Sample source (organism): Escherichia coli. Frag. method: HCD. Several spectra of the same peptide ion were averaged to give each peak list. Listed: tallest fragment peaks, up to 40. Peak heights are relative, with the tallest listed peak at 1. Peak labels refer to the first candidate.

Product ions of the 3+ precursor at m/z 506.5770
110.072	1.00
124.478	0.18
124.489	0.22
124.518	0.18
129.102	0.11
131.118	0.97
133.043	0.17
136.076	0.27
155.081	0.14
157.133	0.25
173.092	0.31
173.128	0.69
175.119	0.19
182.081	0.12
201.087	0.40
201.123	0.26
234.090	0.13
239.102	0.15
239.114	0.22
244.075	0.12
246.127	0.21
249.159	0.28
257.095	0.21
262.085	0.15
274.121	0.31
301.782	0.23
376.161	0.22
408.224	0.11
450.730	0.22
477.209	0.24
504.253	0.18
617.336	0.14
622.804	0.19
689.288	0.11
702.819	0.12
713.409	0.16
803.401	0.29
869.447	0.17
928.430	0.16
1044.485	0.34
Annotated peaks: imm. H 110.072 | imm. C(cam) 133.043 | imm. Y 136.076 | y1 182.081 | y2 239.102 | a2 246.127 | b2 274.121 | y3 376.161 | y4 477.209 | y11 2+ 622.804 | y6 689.288 | y12 2+ 702.819 | y9 1044.485
Match: LC[+57.0215]TVAQRPDTHGY, probability 99%
Monoisotopic mass: 1516.7093 Da